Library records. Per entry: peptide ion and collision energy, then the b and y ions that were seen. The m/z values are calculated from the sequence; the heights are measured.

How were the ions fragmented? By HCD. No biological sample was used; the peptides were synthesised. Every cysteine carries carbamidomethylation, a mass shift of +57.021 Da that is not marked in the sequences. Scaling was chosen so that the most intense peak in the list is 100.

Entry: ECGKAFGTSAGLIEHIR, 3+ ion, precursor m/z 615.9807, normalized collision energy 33
{175.1190, 29} "y1"
{213.1346, 8} "y3 2+"
{277.6559, 3} "y4 2+"
{288.2030, 15} "y2"
{290.0805, 10} "b2"
{334.1979, 16} "y5 2+"
{347.1020, 2} "b3"
{390.7400, 11} "y6 2+"
{419.2507, 19} "y7 2+"
{425.2619, 48} "y3"
{454.7693, 7} "y8 2+"
{469.7055, 1} "b9 2+"
{475.1969, 2} "b4"
{498.2853, 5} "y9 2+"
{533.7347, 3} "b11 2+"
{546.2341, 4} "b5"
{548.8091, 2} "y10 2+"
{554.3045, 100} "y4"
{577.3198, 4} "y11 2+"
{650.8541, 4} "y12 2+"
{667.3886, 100} "y5"
{686.3726, 4} "y13 2+"
{693.3025, 5} "b6"
{750.3239, 2} "b7"
{778.9308, 6} "y15 2+"
{780.4727, 22} "y6"
{837.4941, 80} "y7"
{851.3716, 3} "b8"
{858.9462, 1} "y16 2+"
{908.5312, 24} "y8"
{938.4036, 3} "b9"
{995.5632, 16} "y9"
{1009.4407, 1} "b10"
{1066.4623, 10} "b11"
{1096.6110, 3} "y10"
{1153.6324, 5} "y11"
{1179.5463, 3} "b12"
{1300.7008, 3} "y12"

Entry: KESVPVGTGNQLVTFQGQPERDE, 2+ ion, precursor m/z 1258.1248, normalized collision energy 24
{258.1448, 13} "b2"
{345.1768, 3} "b3"
{419.1885, 11} "y3"
{444.2453, 70} "b4"
{541.2980, 3} "b5"
{640.3665, 25} "b6"
{645.2839, 42} "y5"
{697.3879, 6} "b7"
{773.3424, 4} "y6"
{798.4356, 9} "b8"
{830.3639, 18} "y7"
{855.4570, 4} "b9"
{958.4225, 14} "y8"
{1036.5059, 100} "y19 2+"
{1086.0400, 11} "y20 2+"
{1097.5586, 6} "b11"
{1105.4908, 11} "y9"
{1127.0847, 11} "b21 2+"
{1129.5560, 14} "y21 2+"
{1184.5983, 53} "b22 2+"
{1194.0773, 14} "y22 2+"
{1206.5386, 28} "y10"
{1210.6426, 5} "b12"
{1305.6069, 8} "y11"
{1309.7111, 16} "b13"
{1410.7587, 2} "b14"

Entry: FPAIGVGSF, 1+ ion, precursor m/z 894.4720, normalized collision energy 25
{166.0863, 2} "y1"
{245.1284, 12} "b2"
{253.1183, 3} "y2"
{310.1397, 8} "y3"
{316.1656, 41} "b3"
{409.2082, 4} "y4"
{429.2496, 56} "b4"
{466.2296, 18} "y5"
{486.2711, 30} "b5"
{579.3137, 51} "y6"
{585.3395, 100} "b6"
{642.3610, 33} "b7"
{650.3508, 9} "y7"
{729.3930, 30} "b8"
{747.4036, 32} "y8"

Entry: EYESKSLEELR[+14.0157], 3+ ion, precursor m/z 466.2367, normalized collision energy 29
{189.1346, 27} "y1"
{216.1343, 25} "y3 2+"
{293.1132, 5} "b2"
{302.2187, 50} "y2"
{431.2613, 72} "y3"
{444.7611, 25} "y7 2+"
{488.2771, 58} "y8 2+"
{552.7984, 41} "y9 2+"
{560.3038, 90} "y4"
{634.3301, 9} "y10 2+"
{673.3879, 32} "y5"
{760.4199, 100} "y6"
{888.5149, 2} "y7"

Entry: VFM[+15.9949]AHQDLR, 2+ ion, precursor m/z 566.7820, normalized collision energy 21
{288.2030, 100} "y2"
{443.7136, 21} "y7 2+"
{517.2478, 14} "y8 2+"
{668.3475, 7} "y5"
{739.3846, 14} "y6"
{845.3610, 79} "b7"
{886.4200, 7} "y7"

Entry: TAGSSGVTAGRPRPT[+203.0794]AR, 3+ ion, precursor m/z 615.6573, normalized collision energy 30
{173.0921, 33} "b2"
{175.1190, 4} "y1"
{230.1135, 8} "b3"
{317.1456, 3} "b4"
{450.7485, 11} "y6 2+"
{528.7991, 2} "y7 2+"
{599.8180, 5} "b13 2+"
{643.3522, 15} "y10 2+"
{647.3359, 3} "y4"
{692.8864, 3} "y11 2+"
{721.3972, 17} "y12 2+"
{764.9131, 25} "y13 2+"
{800.4079, 3} "b15 2+"
{808.4291, 20} "y14 2+"
{835.9265, 3} "b16 2+"
{836.9399, 100} "y15 2+"
{872.4584, 18} "y16 2+"

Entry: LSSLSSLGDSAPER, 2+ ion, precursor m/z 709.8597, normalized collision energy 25
{175.1190, 4} "y1"
{201.1234, 16} "b2"
{288.1554, 18} "b3"
{401.2143, 33} "y3"
{401.2395, 7} "b4"
{472.2514, 11} "y4"
{488.2715, 8} "b5"
{509.7436, 3} "y10 2+"
{559.2834, 19} "y5"
{566.2856, 4} "y11 2+"
{575.3035, 6} "b6"
{609.8017, 10} "y12 2+"
{653.3177, 4} "y13 2+"
{674.3104, 17} "y6"
{688.3876, 6} "b7"
{731.3318, 100} "y7"
{745.4091, 1} "b8"
{844.4159, 27} "y8"
{860.4360, 3} "b9"
{931.4479, 41} "y9"
{947.4680, 2} "b10"
{1018.4800, 64} "y10"
{1131.5641, 8} "y11"
{1218.5961, 10} "y12"
{1305.6281, 4} "y13"

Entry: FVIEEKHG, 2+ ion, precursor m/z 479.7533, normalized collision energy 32
{213.0982, 70} "y2"
{247.1441, 42} "b2"
{341.1932, 18} "y3"
{356.6848, 22} "y6 2+"
{406.2191, 5} "y7 2+"
{470.2358, 20} "y4"
{599.2784, 45} "y5"
{712.3624, 100} "y6"
{811.4308, 12} "y7"

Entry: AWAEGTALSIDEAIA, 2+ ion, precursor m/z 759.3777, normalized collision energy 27
{203.1390, 100} "y2"
{258.1237, 97} "b2"
{329.1608, 47} "b3"
{458.2034, 38} "b4"
{616.2725, 34} "b6"
{687.3097, 53} "b7"
{800.3937, 84} "b8"
{887.4258, 50} "b9"
{1115.5367, 47} "b11"
{1244.5793, 50} "b12"
{1315.6165, 84} "b13"

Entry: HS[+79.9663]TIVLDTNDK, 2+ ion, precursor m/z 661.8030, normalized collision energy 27
{147.1128, 31} "y1"
{262.1397, 32} "y2"
{305.0645, 50} "b2"
{376.1827, 22} "y3"
{406.1122, 5} "b3"
{477.2303, 100} "y4"
{519.1963, 28} "b4"
{592.2573, 49} "y5"
{618.2647, 57} "b5"
{705.3414, 75} "y6"
{731.3488, 30} "b6"
{804.4098, 69} "y7"
{846.3757, 54} "b7"
{917.4938, 30} "y8"
{947.4234, 6} "b8"
{1018.5415, 58} "y9"
{1061.4663, 9} "b9"
{1176.4933, 14} "b10"
{1185.5399, 41} "y10"

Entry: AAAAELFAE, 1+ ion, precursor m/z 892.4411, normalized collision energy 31
{143.0815, 21} "b2"
{214.1186, 55} "b3"
{219.0975, 18} "y2"
{285.1557, 49} "b4"
{366.1660, 12} "y3"
{414.1983, 100} "b5"
{479.2500, 10} "y4"
{527.2824, 71} "b6"
{674.3508, 24} "b7"
{745.3879, 6} "b8"

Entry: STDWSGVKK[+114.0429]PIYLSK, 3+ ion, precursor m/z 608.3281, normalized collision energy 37
{147.1128, 50} "y1"
{189.0870, 46} "b2"
{234.1448, 91} "y2"
{304.1139, 20} "b3"
{347.2289, 39} "y3"
{360.7182, 3} "y6 2+"
{510.2922, 45} "y4"
{545.8346, 16} "y8 2+"
{595.3688, 7} "y9 2+"
{623.3763, 7} "y5"
{623.8795, 12} "y10 2+"
{667.3956, 43} "y11 2+"
{720.4291, 100} "y6"
{760.4352, 22} "y12 2+"
{817.9487, 24} "y13 2+"
{962.5670, 26} "y7"
{1090.6619, 18} "y8"
{1246.7518, 6} "y10"
{1333.7838, 5} "y11"

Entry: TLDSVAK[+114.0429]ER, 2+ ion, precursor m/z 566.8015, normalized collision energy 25
{175.1190, 5} "y1"
{215.1390, 61} "b2"
{304.1616, 12} "y2"
{330.1660, 30} "b3"
{358.7061, 2} "y5 2+"
{402.2221, 4} "y6 2+"
{415.2243, 28} "b7 2+"
{417.1980, 14} "b4"
{516.2664, 16} "b5"
{546.2994, 27} "y3"
{587.3035, 4} "b6"
{617.3365, 100} "y4"
{716.4050, 24} "y5"
{803.4370, 41} "y6"
{829.4414, 5} "b7"
{958.4840, 5} "b8"

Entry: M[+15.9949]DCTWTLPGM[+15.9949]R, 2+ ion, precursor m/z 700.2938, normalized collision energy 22
{175.1190, 2} "y1"
{263.0696, 8} "b2"
{379.1758, 2} "y3"
{423.1003, 9} "b3"
{476.2286, 100} "y4"
{524.1479, 8} "b4"
{569.2626, 3} "y9 2+"
{589.3126, 18} "y5"
{690.3604, 30} "y6"
{710.2272, 7} "b5"
{811.2750, 8} "b6"
{876.4396, 17} "y7"
{924.3590, 19} "b7"
{977.4873, 11} "y8"
{1137.5179, 6} "y9"
{1252.5449, 1} "y10"